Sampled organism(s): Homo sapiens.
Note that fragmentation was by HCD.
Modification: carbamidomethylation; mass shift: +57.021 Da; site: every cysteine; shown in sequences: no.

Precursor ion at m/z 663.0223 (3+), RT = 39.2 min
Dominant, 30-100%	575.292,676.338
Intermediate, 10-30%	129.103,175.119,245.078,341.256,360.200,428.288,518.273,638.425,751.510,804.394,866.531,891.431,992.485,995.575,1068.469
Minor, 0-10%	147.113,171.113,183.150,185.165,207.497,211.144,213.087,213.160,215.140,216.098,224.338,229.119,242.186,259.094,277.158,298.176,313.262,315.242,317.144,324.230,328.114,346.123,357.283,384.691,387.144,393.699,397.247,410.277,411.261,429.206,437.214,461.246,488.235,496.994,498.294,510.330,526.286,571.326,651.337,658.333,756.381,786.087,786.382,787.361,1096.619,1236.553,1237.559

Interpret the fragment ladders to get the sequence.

The precursor has m/z 663.0223 and charge 3+, which gives a neutral mass of 1986.045 Da.

y series, C-terminal end first, starting from the mass of water plus a proton (19.018):
y1 175.119: +156.101 = R
y3 360.200: +185.081 = a gap (could be A + N, or G + Q, in either order)
y4 461.246: +101.046 = T
y5 518.273: +57.027 = G
y6 575.292: +57.019 = G
y7 676.338: +101.046 = T
y8 804.394: +128.056 = Q
y9 891.431: +87.037 = S
y10 992.485: +101.054 = T
y12 1236.553: +244.068 = a gap (could be D + E, in either order)
Final y -> MH+: 750.50 = unidentified residues

b series, N-terminal residue first, counted from a proton (1.007):
b2 242.186: +241.179 = a gap (could be K + L/I, in either order)
b3 341.256: +99.070 = V
b4 428.288: +87.032 = S
b6 638.425: +210.137 = a gap (could be L/I + P, in either order)
b7 751.510: +113.085 = L/I
b8 866.531: +115.021 = D
b9 995.575: +129.044 = E
b10 1096.619: +101.044 = T

What the steps support is {241.179}VS{210.137}LDETSQTGGT{185.081}R; they leave the rest open. Mass does not tell L from I, so L stands for either.

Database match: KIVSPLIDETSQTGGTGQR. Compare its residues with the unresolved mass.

The gap of 241.179 is KI, calculated 241.179.
The gap of 210.137 is PL, calculated 210.137.
The gap of 185.081 is GQ, calculated 185.080.
Its calculated mass is 1986.038 Da, and the precursor gives 1986.045.

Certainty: high
Interpreted peaks: 175.12 -> y1+ | 360.20 -> y3+ | 461.25 -> y4+ | 518.27 -> y5+ | 575.29 -> y6+ | 676.34 -> y7+ | 804.39 -> y8+ | 891.43 -> y9+ | 992.49 -> y10+ | 1236.55 -> y12+ | 242.19 -> b2+ | 341.26 -> b3+ | 428.29 -> b4+ | 638.43 -> b6+ | 751.51 -> b7+ | 866.53 -> b8+ | 995.58 -> b9+ | 498.29 -> b9++ | 1096.62 -> b10+ | 658.33 -> y7-H2O+ | 786.38 -> y8-H2O+ | 787.36 -> y8-NH3+ | 393.70 -> y8-H2O++ | 437.21 -> y9-H2O++ | 488.24 -> y10-NH3++ | 324.23 -> b3-NH3+ | 410.28 -> b4-H2O+ | 411.26 -> b4-NH3+ | 313.26 -> a3+ | 183.15 -> PL-CO internal | 185.17 -> IV-CO internal | 211.14 -> PL internal | 213.16 -> IV internal | 216.10 -> SQ internal | 229.12 -> ID internal | 245.08 -> DE internal | 298.18 -> SPL internal | 317.14 -> TSQ internal | 328.11 -> DET-H2O internal | 346.12 -> DET internal | 397.25 -> IVSP internal | 1237.56 -> y12+ M+1